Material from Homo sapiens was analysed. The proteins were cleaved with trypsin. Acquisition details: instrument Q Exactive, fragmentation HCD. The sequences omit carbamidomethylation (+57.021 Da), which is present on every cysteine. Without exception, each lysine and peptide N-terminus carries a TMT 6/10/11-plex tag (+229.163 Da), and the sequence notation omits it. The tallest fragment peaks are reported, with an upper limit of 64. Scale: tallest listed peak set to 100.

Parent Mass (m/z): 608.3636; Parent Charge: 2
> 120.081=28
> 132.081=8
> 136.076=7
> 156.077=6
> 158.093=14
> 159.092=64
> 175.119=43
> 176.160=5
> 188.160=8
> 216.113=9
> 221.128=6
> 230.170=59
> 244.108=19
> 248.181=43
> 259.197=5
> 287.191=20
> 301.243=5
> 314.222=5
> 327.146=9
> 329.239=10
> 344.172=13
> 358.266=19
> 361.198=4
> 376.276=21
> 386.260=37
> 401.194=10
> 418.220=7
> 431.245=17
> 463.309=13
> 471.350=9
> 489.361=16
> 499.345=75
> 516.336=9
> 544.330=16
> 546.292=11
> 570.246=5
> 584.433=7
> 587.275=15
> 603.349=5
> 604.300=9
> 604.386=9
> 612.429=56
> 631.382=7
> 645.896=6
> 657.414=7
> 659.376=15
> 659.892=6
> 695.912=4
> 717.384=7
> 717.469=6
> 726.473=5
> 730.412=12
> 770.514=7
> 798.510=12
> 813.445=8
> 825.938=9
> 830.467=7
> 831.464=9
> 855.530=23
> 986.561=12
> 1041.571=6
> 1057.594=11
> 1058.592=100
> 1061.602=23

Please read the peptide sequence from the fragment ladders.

For precursor m/z 608.3636 and charge 2+: neutral mass 1214.713 Da.

Take water plus a proton (19.018) as the start and read the y series from the C-terminus:
y1 175.119: +156.101 = R
y2 361.198: +186.079 = W
y3 418.220: +57.022 = G
y4 604.300: +186.080 = W
y5 717.384: +113.084 = L/I
y6 830.467: +113.083 = L/I
Step from the last y ion to MH+: 385.25 = a gap, perhaps R, or G + V, after taking off the terminal +229.16

The b ions, taken from the N-terminus, build up from a proton (1.007):
b1 287.191: +286.184 = G with the terminal +229.16
b2 386.260: +99.069 = V
b3 499.345: +113.085 = L/I
b4 612.429: +113.084 = L/I
b5 798.510: +186.081 = W
b6 855.530: +57.020 = G
Last b -> MH+ - H2O (whole peptide): 342.18 = a gap, perhaps R + W

The spectrum is assigned to GVLLWGWR, calculated mass 1214.713 Da. The masses do not tell L from I, so that choice is not read from the ladders.

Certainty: 99%
Peak assignments: 158.093 = y1-NH3, 159.092 = Imm-W, 175.119 = y1, 216.113 = internal WG-CO, 230.170 = intact tag, 244.108 = internal WG, 259.197 = a1, 287.191 = b1, 344.172 = y2-NH3, 358.266 = a2, 361.198 = y2, 386.260 = b2, 401.194 = y3-NH3, 418.220 = y3, 471.350 = a3, 499.345 = b3, 584.433 = a4, 587.275 = y4-NH3, 604.300 = y4, 612.429 = b4, 717.384 = y5, 770.514 = a5, 798.510 = b5, 813.445 = y6-NH3, 830.467 = y6, 855.530 = b6
Further peaks fit a co-eluting peptide: VCGLATFEIDLK, charge 3, m/z 608.68; its peaks: 376.276 = y1, 489.361 = y2, 546.292 = b3, 604.386 = y3, 659.376 = b4, 717.469 = y4, 730.412 = b5, 831.464 = b6